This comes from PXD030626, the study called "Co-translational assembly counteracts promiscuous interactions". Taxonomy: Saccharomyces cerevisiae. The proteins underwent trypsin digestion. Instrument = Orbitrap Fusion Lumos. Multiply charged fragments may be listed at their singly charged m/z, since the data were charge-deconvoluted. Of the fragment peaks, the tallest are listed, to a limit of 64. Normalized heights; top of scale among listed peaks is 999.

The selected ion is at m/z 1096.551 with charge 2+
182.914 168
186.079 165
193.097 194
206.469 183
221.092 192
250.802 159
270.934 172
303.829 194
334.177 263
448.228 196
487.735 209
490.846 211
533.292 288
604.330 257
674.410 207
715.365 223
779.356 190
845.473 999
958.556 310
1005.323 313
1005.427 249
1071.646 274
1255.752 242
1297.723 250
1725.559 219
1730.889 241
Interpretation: GYIEDEDDALLILQATLDGK
ID confidence: 90%
Calculated mass: 2191.0896 Da
Matched intensity: 49%
Bonds covered: 8 of 19
Protein match: Transcriptional regulator MIT1 (MIT1, P40002)
Observed mass: 2191.087 Da
Order taken from the database: G1-Y2, E4-D8, A9-L10, L13-Q14, T16-K20
Matched peaks:
* 845.473 = y8
* 958.556 = y9
* 533.292 = y5
* 1071.646 = y10
* 334.177 = b3
* 604.330 = y6
* 1255.752 = y12
* 715.365 = y7-NH3
* 193.097 = a2
* 221.092 = b2